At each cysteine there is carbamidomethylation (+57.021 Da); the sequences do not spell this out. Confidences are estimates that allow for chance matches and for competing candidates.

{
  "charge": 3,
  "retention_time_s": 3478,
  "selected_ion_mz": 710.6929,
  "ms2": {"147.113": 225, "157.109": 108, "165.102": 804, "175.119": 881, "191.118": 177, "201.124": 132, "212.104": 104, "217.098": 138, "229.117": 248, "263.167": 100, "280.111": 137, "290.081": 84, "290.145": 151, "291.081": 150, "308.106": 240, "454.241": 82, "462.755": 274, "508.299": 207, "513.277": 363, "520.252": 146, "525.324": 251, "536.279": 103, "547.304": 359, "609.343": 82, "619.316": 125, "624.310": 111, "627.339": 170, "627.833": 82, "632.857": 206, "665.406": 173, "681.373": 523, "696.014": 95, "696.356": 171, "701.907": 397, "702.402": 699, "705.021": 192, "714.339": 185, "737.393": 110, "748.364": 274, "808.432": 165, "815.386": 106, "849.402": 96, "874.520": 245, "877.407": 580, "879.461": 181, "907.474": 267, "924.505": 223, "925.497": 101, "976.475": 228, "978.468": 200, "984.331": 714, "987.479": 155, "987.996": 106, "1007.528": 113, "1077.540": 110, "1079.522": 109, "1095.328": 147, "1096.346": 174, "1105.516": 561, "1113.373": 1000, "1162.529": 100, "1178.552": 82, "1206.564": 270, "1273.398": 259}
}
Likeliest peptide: RSFEVEEVETPNSTPPRR
Confidence in the match: very strong, 99%
Mods: none; Molecular formula: C90H144N28O32; Theoretical neutral mass: 2129.0501 Da; Cleavages seen: 10 of 17; Source protein: Septin-9 (SEPTIN9, Q9UHD8); Location: 29-46; Stretches of unproven order: S2-E4, P11-T14, P15-R17
Assignments:
175.119 → y1
525.324 → y4
263.167 → y4 2+
924.505 → y8
462.755 → y8 2+
513.277 → y9 2+
627.339 → y11 2+
987.479 → y17 2+
520.252 → b4
619.316 → b5
748.364 → b6
877.407 → b7
976.475 → b8
1105.516 → b9
1206.564 → b10
978.468 → b17 2+
157.109 → y1-H2O
508.299 → y4-NH3
609.343 → y5-NH3
907.474 → y8-NH3
454.241 → y8-NH3 2+
1007.528 → y9-H2O
705.021 → p-NH3 3+

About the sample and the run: The origin of the sample is Homo sapiens. The sample: material: cell line; strain: OVCAR5. Proteolysis: trypsin. The method of fragmentation was HCD.